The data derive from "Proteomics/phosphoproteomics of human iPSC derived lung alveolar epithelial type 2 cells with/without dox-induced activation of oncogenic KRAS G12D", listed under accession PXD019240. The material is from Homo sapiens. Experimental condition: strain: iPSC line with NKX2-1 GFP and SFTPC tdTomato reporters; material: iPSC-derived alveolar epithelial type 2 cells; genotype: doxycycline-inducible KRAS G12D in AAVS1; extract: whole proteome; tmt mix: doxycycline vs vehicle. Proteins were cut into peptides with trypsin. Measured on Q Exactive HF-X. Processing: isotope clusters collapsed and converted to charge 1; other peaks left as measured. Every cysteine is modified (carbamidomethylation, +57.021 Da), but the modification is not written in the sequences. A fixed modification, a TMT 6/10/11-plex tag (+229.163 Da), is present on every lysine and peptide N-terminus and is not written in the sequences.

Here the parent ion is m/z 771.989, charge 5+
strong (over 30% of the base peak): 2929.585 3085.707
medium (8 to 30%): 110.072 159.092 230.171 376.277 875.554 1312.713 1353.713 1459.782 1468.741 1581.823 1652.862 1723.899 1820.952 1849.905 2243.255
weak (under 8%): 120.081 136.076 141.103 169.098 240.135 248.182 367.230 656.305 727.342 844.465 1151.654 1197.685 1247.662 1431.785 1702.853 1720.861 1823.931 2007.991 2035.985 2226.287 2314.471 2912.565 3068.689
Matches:
#1 HCEALKDFCTEWPAALDSDEKCEK, probability 99%
Modified residues: only the fixed ones; Share of listed intensity explained: 57%; Backbone bonds with an ion: 16 of 23; Protein match: Small ribosomal subunit protein mS35 (MRPS35, P82673); Measured neutral mass: 3854.909 Da
Peak annotations: 230.17 is cleaved tag | 159.09 is immonium W | 1820.95 is y12 | 1849.91 is b11 | 1312.71 is b7 | 1652.86 is y10 | 1468.74 is y8 | 1353.71 is y7 | 1723.90 is y11 | 110.07 is immonium H | 1459.78 is b8 | 376.28 is y1 | 1581.82 is y9 | 169.10 is int PA | 1151.65 is y5 | 120.08 is immonium F | 240.14 is int PAA | 1197.69 is b6 | 2035.99 is b12 | 727.34 is b4 | 141.10 is int PA-28 | 2007.99 is a12 | 1702.85 is b10-18 | 656.31 is b3 | 367.23 is b1 | 1431.79 is a8 | 1720.86 is b10